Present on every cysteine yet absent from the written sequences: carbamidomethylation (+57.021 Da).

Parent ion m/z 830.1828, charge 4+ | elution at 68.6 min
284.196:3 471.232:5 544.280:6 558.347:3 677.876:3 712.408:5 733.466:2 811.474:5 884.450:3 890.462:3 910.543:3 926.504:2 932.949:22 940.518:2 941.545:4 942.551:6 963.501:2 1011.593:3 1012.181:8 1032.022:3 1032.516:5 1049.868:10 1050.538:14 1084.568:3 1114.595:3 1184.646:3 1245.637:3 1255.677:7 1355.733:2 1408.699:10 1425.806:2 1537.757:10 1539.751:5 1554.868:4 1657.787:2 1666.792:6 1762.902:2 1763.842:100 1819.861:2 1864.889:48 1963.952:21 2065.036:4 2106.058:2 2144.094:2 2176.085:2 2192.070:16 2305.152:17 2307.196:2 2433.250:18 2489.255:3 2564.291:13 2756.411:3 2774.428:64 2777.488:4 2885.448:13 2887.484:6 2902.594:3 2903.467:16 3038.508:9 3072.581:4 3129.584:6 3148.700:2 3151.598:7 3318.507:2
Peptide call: AVIMEPIMKLEVVTPEEYMGDIVGDLNRR (0.99)
Modified residues: none | Calculated monoisotopic mass: 3316.6869 Da | Error: +4.6 ppm | From protein: Elongation factor G (fusA, A0A3M7LG00) | Residues: 611-639 | Species: Chryseobacterium nematophagum | Neutral mass: 3316.702 Da
Matched peaks:
284.196: b3
544.280: b5
558.347: y4
677.876: b12^2
712.408: PIMKLE internal
932.949: y16^2
942.551: y8
1012.181: y26^3
1032.022: y18^2
1032.516: y18^2 M+1
1049.868: y27^3
1114.595: y10
1245.637: y11
1255.677: b11
1408.699: y12
1537.757: y13
1554.868: b14
1666.792: y14
1763.842: y15
1864.889: y16
1963.952: y17
2192.070: y19
2305.152: y20
2433.250: y21
2489.255: b22
2564.291: y22
2756.411: y24-H2O
2774.428: y24
2885.448: y25-H2O
2903.467: y25
3129.584: y27-H2O

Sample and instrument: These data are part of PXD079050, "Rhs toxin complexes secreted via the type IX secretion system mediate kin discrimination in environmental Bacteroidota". The sample was obtained from Chryseobacterium nematophagum. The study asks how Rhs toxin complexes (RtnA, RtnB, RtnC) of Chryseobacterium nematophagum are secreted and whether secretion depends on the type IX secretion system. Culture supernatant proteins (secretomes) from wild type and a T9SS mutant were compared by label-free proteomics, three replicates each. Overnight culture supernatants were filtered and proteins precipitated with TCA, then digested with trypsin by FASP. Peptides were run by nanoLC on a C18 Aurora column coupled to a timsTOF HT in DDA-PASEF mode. Experimental condition: material: culture supernatant (secreted proteins); time: overnight culture; extract: TCA precipitation. Digested with trypsin. Measured on timsTOF HT.